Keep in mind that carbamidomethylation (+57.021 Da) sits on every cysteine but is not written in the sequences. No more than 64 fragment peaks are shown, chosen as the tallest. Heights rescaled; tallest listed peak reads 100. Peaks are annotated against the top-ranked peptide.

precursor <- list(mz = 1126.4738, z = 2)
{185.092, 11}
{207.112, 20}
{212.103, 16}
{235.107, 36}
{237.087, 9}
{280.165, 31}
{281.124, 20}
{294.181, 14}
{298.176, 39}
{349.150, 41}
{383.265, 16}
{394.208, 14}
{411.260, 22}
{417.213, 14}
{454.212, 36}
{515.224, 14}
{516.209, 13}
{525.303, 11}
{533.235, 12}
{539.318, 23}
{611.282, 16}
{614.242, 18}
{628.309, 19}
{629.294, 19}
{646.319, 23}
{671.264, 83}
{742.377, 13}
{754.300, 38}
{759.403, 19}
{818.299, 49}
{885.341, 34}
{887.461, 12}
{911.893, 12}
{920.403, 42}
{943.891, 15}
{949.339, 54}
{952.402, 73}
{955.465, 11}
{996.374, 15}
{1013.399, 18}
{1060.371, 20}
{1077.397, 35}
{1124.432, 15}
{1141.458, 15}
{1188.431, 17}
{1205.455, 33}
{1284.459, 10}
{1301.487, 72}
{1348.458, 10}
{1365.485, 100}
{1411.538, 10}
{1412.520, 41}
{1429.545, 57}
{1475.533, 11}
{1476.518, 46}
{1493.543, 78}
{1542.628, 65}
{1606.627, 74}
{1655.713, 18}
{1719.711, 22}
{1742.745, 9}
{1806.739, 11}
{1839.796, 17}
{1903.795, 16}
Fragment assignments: y2 +FK at 294.18; y3 +C at 454.21; y4 +C at 614.24; y5 +G at 671.26; y6 +M[Oxidation] at 818.30; y7 +M at 949.34; y8 +Q at 1077.40; y9 +Q at 1205.46; y10 +C at 1365.49; y11 +Q at 1493.54; y12 +L at 1606.63; y13 +L at 1719.71; y14 +S at 1806.74; y15 +P at 1903.80; y15^2 at 952.40; b2 +YA at 235.11; b3 +N at 349.15; b5 +PS at 533.24; b6 +L at 646.32; b7 +L at 759.40; b8 +Q at 887.46; y6-64 at 754.30; y7-64 at 885.34; y8-64 at 1013.40; y8-17 at 1060.37; y9-64 at 1141.46; y9-17 at 1188.43; y10-64 at 1301.49; y10-17 at 1348.46; y11-64 at 1429.55; y11-17 at 1476.52; y12-64 at 1542.63; y13-64 at 1655.71; y14-64 at 1742.75; y15-64 at 1839.80; y15-64^2 at 920.40; y15-17^2 at 943.89; b5-18 at 515.22; b5-17 at 516.21; b6-18 at 628.31; b6-17 at 629.29; b7-17 at 742.38; a2 at 207.11; internal-PS at 185.09; internal-NP at 212.10; internal-PSL-18 at 280.17; internal-PSL at 298.18; internal-PSLL at 411.26; internal-PSLLQ at 539.32
Ranking:
#1 YANPSLLQCQQMM[Oxidation]GCCFK (98%)
PTMs: oxidation on M13; Calculated mass: 2250.9353 Da; Backbone bonds with an ion: 15 of 17; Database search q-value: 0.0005; Measured neutral mass: 2250.933 Da; Order taken from the database: Y1-A2, F17-K18

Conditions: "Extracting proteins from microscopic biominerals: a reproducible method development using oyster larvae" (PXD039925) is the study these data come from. organism=Magallana hongkongensis. Sample conditions: material: larval shell; time: larva. Proteins were proteolysed with trypsin. Acquired on Orbitrap Fusion Lumos with HCD.